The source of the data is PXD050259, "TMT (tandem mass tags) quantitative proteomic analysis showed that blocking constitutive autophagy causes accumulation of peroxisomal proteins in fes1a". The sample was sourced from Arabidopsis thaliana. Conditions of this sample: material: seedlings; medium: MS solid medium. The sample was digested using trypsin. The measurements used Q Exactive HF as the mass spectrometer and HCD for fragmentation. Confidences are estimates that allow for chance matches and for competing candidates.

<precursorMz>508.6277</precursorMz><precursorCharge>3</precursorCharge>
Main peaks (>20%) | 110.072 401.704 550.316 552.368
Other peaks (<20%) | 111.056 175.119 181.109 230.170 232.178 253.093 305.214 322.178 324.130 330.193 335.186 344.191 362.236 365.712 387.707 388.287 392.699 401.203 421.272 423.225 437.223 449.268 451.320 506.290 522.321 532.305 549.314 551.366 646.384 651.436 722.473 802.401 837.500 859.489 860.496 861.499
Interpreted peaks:
y1 451.320
y2 552.368
y3 651.436
y4 722.473
y5 837.500
b1 362.236
b2 449.268
b3 550.316
b4^2 344.191
b5 802.401
b5^2 401.704
b6^2 437.223
b3-H2O 532.305
b4-H2O^2 335.186
b5-H2O^2 392.699
a2 421.272
a3 522.321
internal HD 253.093
internal HDA 324.130
Imm-H 110.072
intact tag 305.214
Likeliest peptide: [+304.2071]-GSTHDAVTK[+304.2071] - high, 99%
PTMs: a TMTpro tag on the N-terminus and a TMTpro tag on K9; Molecular formula: C53[13C]14H112N14[15N]4O21; Matched intensity: 82%; Bonds covered: 8 of 8; Neutral mass: 1522.861 Da; Order not fixed by the main ion series: none